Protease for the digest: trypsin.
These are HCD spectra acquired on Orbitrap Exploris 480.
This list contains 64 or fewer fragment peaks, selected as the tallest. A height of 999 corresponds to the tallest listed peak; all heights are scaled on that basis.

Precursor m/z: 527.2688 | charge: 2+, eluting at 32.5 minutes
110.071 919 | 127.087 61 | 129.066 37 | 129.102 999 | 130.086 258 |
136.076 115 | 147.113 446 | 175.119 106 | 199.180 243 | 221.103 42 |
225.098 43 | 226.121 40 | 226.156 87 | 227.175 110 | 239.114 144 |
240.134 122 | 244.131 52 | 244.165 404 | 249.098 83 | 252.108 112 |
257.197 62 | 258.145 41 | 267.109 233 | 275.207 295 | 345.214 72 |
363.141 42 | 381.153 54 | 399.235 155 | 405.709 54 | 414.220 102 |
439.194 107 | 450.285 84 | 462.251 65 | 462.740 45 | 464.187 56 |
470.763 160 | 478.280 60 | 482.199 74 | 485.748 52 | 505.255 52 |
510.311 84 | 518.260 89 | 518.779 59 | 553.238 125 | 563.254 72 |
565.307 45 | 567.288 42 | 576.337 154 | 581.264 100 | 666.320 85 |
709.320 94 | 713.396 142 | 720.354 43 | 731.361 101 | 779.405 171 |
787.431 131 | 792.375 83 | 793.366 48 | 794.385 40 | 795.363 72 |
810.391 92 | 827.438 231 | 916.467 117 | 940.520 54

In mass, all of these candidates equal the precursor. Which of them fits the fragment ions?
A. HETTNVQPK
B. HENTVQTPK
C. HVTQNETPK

Choose B, HENTVQTPK. Ion matches (b and y): 5 for A, 10 for B and 5 for C.

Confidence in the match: near certain, 99%
Explained peaks: 129.102 is y1-18, 110.071 is imm. H, 147.113 is y1, 244.165 is y2, 130.086 is y1-17, 267.109 is b2, 239.114 is a2, 787.431 is y7, 916.467 is y8, 581.264 is b5, 709.320 is b6, 518.260 is prec-18^2, 226.156 is y2-18, 249.098 is b2-18, 792.375 is b7-18, 482.199 is b4, 563.254 is b5-18, 345.214 is y3, 464.187 is b4-18, 381.153 is b3, 363.141 is b3-18
Likely also present: ILNHSVDKK, 2+, precursor 527.31. Ions: 227.175 is b2, 275.207 is y2, 478.280 is b4, 565.307 is b5, 576.337 is y5, 713.396 is y6, 779.405 is b7, 827.438 is y7, 940.520 is y8